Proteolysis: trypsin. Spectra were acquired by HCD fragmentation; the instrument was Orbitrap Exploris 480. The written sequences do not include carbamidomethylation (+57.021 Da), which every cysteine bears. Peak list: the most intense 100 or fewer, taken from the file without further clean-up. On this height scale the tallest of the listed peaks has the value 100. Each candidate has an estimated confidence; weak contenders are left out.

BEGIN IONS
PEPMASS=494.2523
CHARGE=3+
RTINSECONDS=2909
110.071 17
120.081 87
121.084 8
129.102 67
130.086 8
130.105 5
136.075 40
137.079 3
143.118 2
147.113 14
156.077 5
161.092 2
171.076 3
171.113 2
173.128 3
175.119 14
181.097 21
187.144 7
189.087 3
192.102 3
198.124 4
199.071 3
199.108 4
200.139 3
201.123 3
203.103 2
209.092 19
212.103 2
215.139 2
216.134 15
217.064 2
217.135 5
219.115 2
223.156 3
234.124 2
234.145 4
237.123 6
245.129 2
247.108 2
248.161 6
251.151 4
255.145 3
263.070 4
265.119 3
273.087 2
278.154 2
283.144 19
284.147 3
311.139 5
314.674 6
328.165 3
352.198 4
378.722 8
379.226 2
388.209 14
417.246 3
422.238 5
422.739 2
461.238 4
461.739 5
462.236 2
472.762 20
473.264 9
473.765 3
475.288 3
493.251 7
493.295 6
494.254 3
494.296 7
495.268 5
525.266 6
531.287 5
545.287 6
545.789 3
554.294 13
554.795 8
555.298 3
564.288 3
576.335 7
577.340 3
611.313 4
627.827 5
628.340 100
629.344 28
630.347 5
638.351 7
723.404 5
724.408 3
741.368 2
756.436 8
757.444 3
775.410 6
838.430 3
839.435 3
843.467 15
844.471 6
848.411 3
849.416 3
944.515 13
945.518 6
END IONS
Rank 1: EPFYTSKPNLER
Estimated probability: 99%
Also possible: nothing close
Formula: C67H101N17O21
Explained intensity: 63%
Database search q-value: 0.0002
Observed mass: 1479.735 Da
Matched peaks: 120.08 imm F, 121.08 imm F 13C, 136.08 imm Y, 137.08 imm Y 13C, 161.09 int. TS-CO, 171.08 int. TS-H2O, 175.12 y1, 189.09 int. TS, 198.12 int. SK-H2O, 199.11 a2, 209.09 b2-H2O, 212.10 int. PN, 216.13 int. SK, 217.14 int. PF-CO, 237.12 int. YT-CO, 245.13 int. PF, 247.11 int. YT-H2O, 265.12 int. YT, 283.14 int. FY-CO, 284.15 int. FY-CO 13C, 311.14 int. FY, 314.67 y5²⁺, 378.72 y6²⁺, 379.23 y6²⁺ 13C, 417.25 y3, 422.24 y7²⁺, 422.74 y7²⁺ 13C, 472.76 y8²⁺, 473.26 y8²⁺ 13C, 473.77 y8²⁺ 13C2, 494.25 p³⁺, 531.29 y4, 545.29 y9-H2O²⁺, 545.79 y9-H2O²⁺ 13C, 554.29 y9²⁺, 554.80 y9²⁺ 13C, 555.30 y9²⁺ 13C2, 611.31 y5-NH3, 627.83 y10²⁺, 628.34 y5, 629.34 y5 13C, 630.35 y5 13C2, 756.44 y6, 757.44 y6 13C, 843.47 y7, 844.47 y7 13C, 944.52 y8, 945.52 y8 13C